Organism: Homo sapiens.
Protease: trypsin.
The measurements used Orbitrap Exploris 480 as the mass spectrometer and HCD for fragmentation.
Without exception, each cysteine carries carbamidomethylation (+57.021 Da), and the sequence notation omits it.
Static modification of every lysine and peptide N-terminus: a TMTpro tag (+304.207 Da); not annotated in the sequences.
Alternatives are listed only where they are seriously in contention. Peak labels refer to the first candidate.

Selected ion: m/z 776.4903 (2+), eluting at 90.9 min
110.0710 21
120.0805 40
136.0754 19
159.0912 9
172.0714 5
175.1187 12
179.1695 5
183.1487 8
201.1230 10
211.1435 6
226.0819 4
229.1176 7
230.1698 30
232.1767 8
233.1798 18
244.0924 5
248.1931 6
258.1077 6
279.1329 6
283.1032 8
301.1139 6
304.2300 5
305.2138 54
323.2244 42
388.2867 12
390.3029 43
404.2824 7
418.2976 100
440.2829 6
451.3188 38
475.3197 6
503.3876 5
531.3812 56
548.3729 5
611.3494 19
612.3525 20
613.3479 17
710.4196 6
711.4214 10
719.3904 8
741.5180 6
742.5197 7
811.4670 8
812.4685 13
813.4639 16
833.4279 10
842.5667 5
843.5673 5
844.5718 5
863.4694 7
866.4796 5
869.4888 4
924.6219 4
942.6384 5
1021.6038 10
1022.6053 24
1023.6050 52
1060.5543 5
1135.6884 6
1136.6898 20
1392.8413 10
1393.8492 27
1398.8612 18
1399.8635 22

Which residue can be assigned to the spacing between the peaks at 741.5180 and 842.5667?
Gap of 101.0487 observed, consistent with residue mass 101.0477 for threonine (T).

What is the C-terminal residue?
K, lysine.

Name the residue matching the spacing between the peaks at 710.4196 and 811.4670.
The peaks are 101.0474 apart, matching threonine (T) with residue mass 101.0477.

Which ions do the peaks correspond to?
tag ion	305.2138
a1	390.3029
b1	418.2976
y1	451.3188
a2	503.3876
b2	531.3812
y2	611.3494
y3	710.4196
b4	741.5180
y4	811.4670
b5	842.5667
b5 M+1	843.5673
b5 M+2	844.5718
y6	1021.6038

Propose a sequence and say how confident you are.
ILPLTVCK
Reliability: firm
Alternative assignments: none

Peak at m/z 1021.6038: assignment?
m/z 1021.6038, ion y6, the last 6 residues (PLTVCK), charge 1+.